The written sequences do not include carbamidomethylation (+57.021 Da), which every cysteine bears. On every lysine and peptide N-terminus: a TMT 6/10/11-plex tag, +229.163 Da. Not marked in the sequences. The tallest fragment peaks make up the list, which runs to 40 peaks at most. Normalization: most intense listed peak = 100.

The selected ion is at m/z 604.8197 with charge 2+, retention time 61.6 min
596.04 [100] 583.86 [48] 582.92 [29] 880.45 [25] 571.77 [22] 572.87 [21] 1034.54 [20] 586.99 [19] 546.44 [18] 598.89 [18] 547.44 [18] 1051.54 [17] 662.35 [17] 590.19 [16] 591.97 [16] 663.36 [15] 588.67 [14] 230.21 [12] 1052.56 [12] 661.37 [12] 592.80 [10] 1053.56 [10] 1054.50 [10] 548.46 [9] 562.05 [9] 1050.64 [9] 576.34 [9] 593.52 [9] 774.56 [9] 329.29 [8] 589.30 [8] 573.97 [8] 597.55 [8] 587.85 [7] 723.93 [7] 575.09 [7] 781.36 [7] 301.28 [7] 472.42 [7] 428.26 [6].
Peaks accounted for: y6 at 781.36; y7 at 880.45; b1 at 329.29; b2 at 428.26; b5 at 774.56; b7 at 1034.54; a1 at 301.28; precursor-H2O^2+ at 596.04
Matches:
#1 VVMNTMER [fairly high, 95%]
Modified residues: only the fixed ones
Monoisotopic mass: 1207.6256 Da
Intensity explained: 29%
Backbone bonds with an ion: 4 of 7
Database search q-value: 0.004
Organism: Homo sapiens
Measured neutral mass: 1207.625 Da
Order not fixed by the main ion series: M3-T5, M6-E7

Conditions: The biological source of the sample is Homo sapiens. The proteins had been digested by trypsin. Fragmentation by CID; spectra measured on Orbitrap Fusion Lumos. Fragments were measured at unit resolution, so match them within 0.5 m/z.